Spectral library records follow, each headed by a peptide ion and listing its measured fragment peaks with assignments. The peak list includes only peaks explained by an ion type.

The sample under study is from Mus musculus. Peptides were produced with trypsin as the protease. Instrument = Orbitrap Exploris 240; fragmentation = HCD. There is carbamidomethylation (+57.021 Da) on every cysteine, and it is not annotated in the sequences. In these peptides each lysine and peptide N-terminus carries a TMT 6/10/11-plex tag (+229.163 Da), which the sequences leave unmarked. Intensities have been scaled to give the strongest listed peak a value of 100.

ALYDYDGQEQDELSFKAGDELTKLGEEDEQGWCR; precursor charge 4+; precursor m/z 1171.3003
136.07 15 immonium Y, 159.09 6 immonium W
175.12 17 y1, 230.17 68 cleaved tag
273.21 8 a1, 279.09 6 int. YD
301.20 34 b1, 318.12 10 y2-NH3
335.14 6 y2, 373.13 6 int. EQD
386.29 13 a2, 414.28 30 b2
521.22 8 y3, 549.35 7 a3
577.35 25 b3, 578.24 12 y4
692.37 100 b4, 706.30 16 y5
835.34 58 y6, 855.43 26 b5
970.46 61 b6, 975.46 9 y14++
1027.47 15 b7, 1030.98 6 y15-H2O++
1039.98 15 y15++, 1040.49 21 y15++ M+1
1052.51 9 y23+++, 1079.40 9 y8
1126.01 5 y17++, 1155.53 13 b8
1167.05 10 parent-NH3++++, 1167.30 17 parent-NH3++++ M+1
1181.07 9 b16++, 1238.24 12 y28+++
1265.46 26 y10, 1284.58 10 b9
1457.20 11 y21++, 1527.66 13 b11
Estimated confidence: firm